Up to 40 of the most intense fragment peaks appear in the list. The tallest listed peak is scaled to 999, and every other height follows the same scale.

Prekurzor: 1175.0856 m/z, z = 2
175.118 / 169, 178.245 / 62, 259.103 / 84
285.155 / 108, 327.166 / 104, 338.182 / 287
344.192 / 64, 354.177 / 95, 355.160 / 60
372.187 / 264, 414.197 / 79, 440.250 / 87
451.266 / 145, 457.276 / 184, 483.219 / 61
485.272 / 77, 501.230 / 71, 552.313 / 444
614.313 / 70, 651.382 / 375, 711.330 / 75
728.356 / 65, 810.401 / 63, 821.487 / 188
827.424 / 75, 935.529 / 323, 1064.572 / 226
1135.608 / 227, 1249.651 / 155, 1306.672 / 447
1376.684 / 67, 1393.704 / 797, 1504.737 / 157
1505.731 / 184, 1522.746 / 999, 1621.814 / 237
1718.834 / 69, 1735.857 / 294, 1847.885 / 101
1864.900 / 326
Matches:
1) LSNGIENVESGNAENGIVTIYR (prob. 99%)
Modified residues: none; Elemental formula: C99H161N29O37; Precursor mass error: -1.8 ppm; Matched intensity: 95%; Bonds covered: 17 of 21; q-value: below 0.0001
Annotated peaks: 175.118 y1, 338.182 y2, 451.266 y3, 552.313 y4, 651.382 y5, 821.487 y7, 935.529 y8, 1064.572 y9, 1135.608 y10, 1249.651 y11, 1306.672 y12, 1393.704 y13, 1522.746 y14, 1621.814 y15, 1735.857 y16, 1864.900 y17, 372.187 b4, 485.272 b5, 614.313 b6, 728.356 b7, 827.424 b8, 1376.684 y13-17, 1504.737 y14-18, 1505.731 y14-17, 1718.834 y16-17, 1847.885 y17-17, 354.177 b4-18, 355.160 b4-17, 711.330 b7-17, 810.401 b8-17, 344.192 a4, 457.276 a5, 259.103 int(SNG), 285.155 int(NGI), 414.197 int(NGIE)

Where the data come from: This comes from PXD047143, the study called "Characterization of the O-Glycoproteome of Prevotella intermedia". The sample under study is from Prevotella intermedia ATCC 25611 = DSM 20706. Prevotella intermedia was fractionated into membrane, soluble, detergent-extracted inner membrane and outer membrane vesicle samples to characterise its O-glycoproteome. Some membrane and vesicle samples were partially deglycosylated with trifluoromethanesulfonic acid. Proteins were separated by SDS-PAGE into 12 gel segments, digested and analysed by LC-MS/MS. Sample conditions: strain: ATCC 25611. Proteins were subjected to digestion with trypsin. Spectra were acquired on Orbitrap Fusion Lumos.